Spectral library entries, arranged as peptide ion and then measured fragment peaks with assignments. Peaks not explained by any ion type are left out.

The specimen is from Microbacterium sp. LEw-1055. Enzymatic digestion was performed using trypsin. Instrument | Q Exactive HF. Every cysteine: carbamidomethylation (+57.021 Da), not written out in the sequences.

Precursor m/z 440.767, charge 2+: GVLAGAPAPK
BEGIN PEAKS
70.066|1212 (imm. P)
72.081|2123 (imm. V)
84.081|322 (imm. K-NH3)
86.097|10000 (imm. L/I)
129.102|5439 (a2)
157.098|1639 (b2)
157.133|1236 (internal LA-CO)
185.129|295 (internal LA)
226.155|613 (y2-H2O)
244.166|4258 (y2)
270.179|972 (b3)
297.156|612 (internal AGAP)
412.255|1055 (y4)
540.313|1230 (y6)
611.351|1790 (y7)
END PEAKS
How sure: 0.99